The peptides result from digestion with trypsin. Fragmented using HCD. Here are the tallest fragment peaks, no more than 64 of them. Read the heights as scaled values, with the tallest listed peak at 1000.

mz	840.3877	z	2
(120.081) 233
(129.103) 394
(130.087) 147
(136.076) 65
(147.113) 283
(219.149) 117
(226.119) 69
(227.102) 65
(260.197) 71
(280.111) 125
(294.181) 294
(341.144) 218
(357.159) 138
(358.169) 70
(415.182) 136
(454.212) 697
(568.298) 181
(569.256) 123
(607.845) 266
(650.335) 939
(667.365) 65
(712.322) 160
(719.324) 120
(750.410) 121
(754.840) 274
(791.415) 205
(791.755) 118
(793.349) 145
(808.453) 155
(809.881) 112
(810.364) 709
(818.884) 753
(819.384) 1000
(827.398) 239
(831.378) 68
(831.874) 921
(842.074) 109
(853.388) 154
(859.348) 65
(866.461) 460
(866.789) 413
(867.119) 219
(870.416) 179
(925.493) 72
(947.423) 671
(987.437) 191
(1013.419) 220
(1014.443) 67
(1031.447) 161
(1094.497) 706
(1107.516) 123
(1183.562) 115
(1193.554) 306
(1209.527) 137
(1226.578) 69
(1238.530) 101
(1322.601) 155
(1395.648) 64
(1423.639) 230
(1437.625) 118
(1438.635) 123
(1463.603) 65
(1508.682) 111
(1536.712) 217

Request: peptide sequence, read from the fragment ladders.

The precursor at m/z 840.3877 with charge 2+ has a neutral mass of 1678.761 Da.

For the y series, read from the C-terminus and start from water plus a proton (19.018):
y1 147.113: +128.095 = K
y2 294.181: +147.068 = F
y3 454.212: +160.031 = C(+57.02)
y5 650.335: +196.123 = a gap that fits P + V (order open)
y6 810.364: +160.029 = C(+57.02)
y7 947.423: +137.059 = H
y8 1094.497: +147.074 = F
y9 1193.554: +99.057 = V
y10 1322.601: +129.047 = E
y11 1437.625: +115.024 = D
Subtract the last y ion from the whole peptide (MH+): 242.14 = a gap that fits E + L/I, or K + N (order open)

Reading the b ions from the N-terminus, with a proton (1.007) as the start:
b? 358.169: +357.162 = a gap (residues unknown)
b? 870.416: +512.247 = a gap (residues unknown)
b? 1226.578: +356.162 = a gap (residues unknown)
Step from the last b ion to MH+ less water: 435.18 = a gap (residues unknown)

What the steps support is [242.14 Da]DEVFHC[Carbamidomethyl][196.123 Da]C[Carbamidomethyl]FK; they leave the rest open.

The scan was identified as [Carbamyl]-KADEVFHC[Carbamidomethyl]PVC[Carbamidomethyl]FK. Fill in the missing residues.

242.14 = [Carbamyl]-KA (calculated 242.138)
196.123 = PV (calculated 196.121)
Its calculated mass is 1678.760 Da, and the precursor gives 1678.761.

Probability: 99%
Assigned peaks: 120.081 imm F, 129.103 y1-H2O, 130.087 y1-NH3, 147.113 y1, 226.119 b2-NH3, 294.181 y2, 341.144 b3-NH3, 357.159 internal-C[Carbamidomethyl]PV, 358.169 b3, 415.182 internal-ADEV, 454.212 y3, 569.256 b5-NH3, 650.335 y5, 719.324 y11++, 754.840 y12++, 793.349 y6-NH3, 810.364 y6, 831.378 prec-H2O++, 831.874 prec-NH3++, 853.388 b7-NH3, 870.416 b7, 947.423 y7, 1013.419 b8-NH3, 1094.497 y8, 1193.554 y9, 1209.527 b10-NH3, 1226.578 b10, 1322.601 y10, 1437.625 y11, 1438.635 y11 isotope, 1508.682 y12